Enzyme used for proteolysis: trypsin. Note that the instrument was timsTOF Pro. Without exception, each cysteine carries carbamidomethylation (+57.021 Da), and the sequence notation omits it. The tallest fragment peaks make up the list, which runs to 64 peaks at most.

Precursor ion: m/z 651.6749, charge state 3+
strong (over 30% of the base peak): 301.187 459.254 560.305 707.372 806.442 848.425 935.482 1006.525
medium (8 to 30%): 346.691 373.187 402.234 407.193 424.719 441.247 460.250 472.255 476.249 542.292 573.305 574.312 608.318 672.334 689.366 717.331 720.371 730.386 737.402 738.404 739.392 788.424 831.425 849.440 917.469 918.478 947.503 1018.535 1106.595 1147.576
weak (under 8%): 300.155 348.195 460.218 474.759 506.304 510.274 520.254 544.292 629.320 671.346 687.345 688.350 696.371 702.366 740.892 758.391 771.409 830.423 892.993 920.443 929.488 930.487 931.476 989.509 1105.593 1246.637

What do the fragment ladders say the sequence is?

A precursor at m/z 651.6749 with charge 3+ means a neutral mass of 1952.003 Da.

y ions, from the C-terminus, starting at water plus a proton (19.018):
y(n) 301.187: +282.169 = a gap, not read here
y(n) 402.234: +101.047 = T
y(n) 459.254: +57.020 = G
y(n) 560.305: +101.051 = T
y(n) 707.372: +147.067 = F
y(n) 806.442: +99.070 = V
y(n) 935.482: +129.040 = E
y(n) 1006.525: +71.043 = A
y(n) 1105.593: +99.068 = V
Step from the final y ion to the whole peptide (MH+): 847.42 = a gap, not read here

Here is the b series, read from the N-terminus and starting from a proton (1.007):
b(n) 348.195: +347.188 = a gap, not read here
b(n) 476.249: +128.054 = Q
b(n) 573.305: +97.056 = P
b(n) 720.371: +147.066 = F
b(n) 848.425: +128.054 = Q
b(n) 947.503: +99.078 = V
b(n) 1018.535: +71.032 = A
b(n) 1147.576: +129.041 = E
b(n) 1246.637: +99.061 = V

Partial sequence: (347.188 Da)QPFQVAEVFTGT(282.169 Da).

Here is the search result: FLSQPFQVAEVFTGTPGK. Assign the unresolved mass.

The gap of 347.188 is FLS, calculated 347.185.
The gap of 282.169 is PGK, calculated 282.169.
The whole peptide comes to 1952.004 Da, against 1952.003 measured.

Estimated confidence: very high
Peak annotations:
y3 +PGK: 301.187
y4 +T: 402.234
y5 +G: 459.254
y6 +T: 560.305
y7 +F: 707.372
y8 +V: 806.442
y9 +E: 935.482
y10 +A: 1006.525
y11 +V: 1105.593
y14^2 +PFQ: 739.392
b3 +FLS: 348.195
b4 +Q: 476.249
b5 +P: 573.305
b6 +F: 720.371
b7 +Q: 848.425
b8 +V: 947.503
b9 +A: 1018.535
b10 +E: 1147.576
b11 +V: 1246.637
y5-H2O: 441.247
y6-H2O: 542.292
y7-H2O: 689.366
y8-H2O: 788.424
y9-H2O: 917.469
y11-H2O^2: 544.292
y12-H2O^2: 608.318
y14-H2O^2: 730.386
b6-H2O: 702.366
b7-H2O: 830.423
b8-H2O: 929.488
int. VAE: 300.155
int. QPF: 373.187
int. FTGT: 407.193
int. SQPF: 460.218
int. PFQV: 472.255
int. PFQVAE: 672.334
y9-H2O M+1: 918.478
b8-H2O M+1: 930.487